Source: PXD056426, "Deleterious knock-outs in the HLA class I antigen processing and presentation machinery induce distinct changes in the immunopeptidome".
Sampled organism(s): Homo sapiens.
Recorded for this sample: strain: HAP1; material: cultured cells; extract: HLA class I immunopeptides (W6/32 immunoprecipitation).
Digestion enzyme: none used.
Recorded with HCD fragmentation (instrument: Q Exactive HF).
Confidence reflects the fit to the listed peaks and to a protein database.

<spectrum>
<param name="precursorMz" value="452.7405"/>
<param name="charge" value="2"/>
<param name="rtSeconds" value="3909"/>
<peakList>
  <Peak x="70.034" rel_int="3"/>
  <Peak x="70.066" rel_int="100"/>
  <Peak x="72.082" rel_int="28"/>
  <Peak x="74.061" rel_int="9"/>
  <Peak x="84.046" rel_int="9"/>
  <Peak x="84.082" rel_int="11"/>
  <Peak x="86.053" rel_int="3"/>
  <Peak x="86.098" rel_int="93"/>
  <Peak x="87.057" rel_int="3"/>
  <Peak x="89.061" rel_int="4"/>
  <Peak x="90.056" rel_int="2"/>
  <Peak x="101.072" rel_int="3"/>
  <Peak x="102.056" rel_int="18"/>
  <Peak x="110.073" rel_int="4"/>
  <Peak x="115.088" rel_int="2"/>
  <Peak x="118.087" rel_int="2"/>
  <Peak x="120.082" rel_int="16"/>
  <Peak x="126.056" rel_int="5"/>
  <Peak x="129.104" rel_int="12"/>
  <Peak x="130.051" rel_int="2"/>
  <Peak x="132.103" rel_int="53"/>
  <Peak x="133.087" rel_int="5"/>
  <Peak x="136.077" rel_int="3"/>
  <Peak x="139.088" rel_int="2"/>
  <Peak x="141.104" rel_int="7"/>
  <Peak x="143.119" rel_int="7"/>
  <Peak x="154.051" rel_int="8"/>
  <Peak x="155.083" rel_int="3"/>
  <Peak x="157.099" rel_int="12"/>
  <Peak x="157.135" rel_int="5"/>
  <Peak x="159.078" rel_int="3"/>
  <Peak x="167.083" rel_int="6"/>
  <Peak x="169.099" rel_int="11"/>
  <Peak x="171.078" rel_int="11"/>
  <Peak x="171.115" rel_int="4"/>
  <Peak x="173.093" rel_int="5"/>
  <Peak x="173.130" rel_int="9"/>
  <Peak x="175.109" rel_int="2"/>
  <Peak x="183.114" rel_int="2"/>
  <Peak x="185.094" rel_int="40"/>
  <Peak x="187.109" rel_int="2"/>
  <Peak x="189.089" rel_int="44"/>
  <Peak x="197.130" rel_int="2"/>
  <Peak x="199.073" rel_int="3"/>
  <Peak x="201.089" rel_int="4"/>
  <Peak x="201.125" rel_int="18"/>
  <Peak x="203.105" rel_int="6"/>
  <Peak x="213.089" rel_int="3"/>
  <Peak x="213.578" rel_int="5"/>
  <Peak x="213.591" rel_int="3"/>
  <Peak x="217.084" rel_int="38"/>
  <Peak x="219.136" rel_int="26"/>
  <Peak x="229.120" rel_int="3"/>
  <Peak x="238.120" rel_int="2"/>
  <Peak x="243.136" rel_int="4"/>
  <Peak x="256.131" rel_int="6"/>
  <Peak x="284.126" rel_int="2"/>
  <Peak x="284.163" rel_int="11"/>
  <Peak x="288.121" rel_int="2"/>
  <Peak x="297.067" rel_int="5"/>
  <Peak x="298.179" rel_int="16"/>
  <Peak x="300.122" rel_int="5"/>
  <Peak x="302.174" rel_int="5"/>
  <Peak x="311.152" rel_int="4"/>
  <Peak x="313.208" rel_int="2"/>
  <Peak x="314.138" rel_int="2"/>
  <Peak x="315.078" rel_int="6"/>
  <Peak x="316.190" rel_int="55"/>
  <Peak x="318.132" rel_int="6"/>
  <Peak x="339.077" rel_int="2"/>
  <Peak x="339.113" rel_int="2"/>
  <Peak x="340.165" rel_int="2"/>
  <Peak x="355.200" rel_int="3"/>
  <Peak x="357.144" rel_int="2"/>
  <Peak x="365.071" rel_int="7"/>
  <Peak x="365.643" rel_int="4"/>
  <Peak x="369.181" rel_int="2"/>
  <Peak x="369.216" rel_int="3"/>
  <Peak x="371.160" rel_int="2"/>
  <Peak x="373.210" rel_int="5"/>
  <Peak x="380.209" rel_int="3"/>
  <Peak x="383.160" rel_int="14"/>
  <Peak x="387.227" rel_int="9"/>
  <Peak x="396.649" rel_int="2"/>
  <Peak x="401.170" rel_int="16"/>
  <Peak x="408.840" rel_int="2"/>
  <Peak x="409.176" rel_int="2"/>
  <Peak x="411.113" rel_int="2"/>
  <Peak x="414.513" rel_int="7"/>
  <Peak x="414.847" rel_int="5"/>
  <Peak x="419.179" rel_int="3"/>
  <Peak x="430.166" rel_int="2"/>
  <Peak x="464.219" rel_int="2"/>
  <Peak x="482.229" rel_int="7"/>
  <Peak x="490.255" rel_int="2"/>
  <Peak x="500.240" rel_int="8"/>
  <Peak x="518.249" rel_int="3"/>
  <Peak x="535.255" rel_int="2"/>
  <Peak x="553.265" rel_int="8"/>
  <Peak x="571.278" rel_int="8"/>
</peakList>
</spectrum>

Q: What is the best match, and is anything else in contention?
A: SETTVAPSL, firm

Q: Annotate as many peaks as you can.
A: 70.07 is imm. P, 72.08 is imm. V, 74.06 is imm. T, 84.05 is imm. E-18, 86.10 is imm. L/I, 102.06 is imm. E, 132.10 is y1, 141.10 is int. AP-28, 143.12 is int. VA-28, 157.10 is int. PS-28, 167.08 is int. PS-18, 169.10 is int. AP, 171.12 is int. VA, 175.11 is int. TT-28, 185.09 is int. PS, 189.09 is a2, 199.07 is b2-18, 201.13 is y2-18, 203.11 is int. TT, 217.08 is b2, 219.14 is y2, 238.12 is int. APS-18, 256.13 is int. APS, 284.16 is int. TTV-18, 298.18 is y3-18, 300.12 is b3-18, 302.17 is int. TTV, 316.19 is y3, 318.13 is b3, 355.20 is int. VAPS, 369.22 is y4-18, 373.21 is int. TTVA, 387.23 is y4, 401.17 is b4-18, 419.18 is b4, 490.26 is a5, 500.24 is b5-18, 518.25 is b5, 571.28 is b6-18

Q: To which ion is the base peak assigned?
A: Ion: imm. P. m/z: 70.066. Corresponds to the immonium ion of proline.

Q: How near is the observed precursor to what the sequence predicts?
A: We calculate m/z 452.7347, so the error is +12.7 ppm.

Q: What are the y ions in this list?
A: y1, y2, y3 and y4.

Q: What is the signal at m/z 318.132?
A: That's b3 at m/z 318.132, in other words the first 3 residues (SET), charge 1+.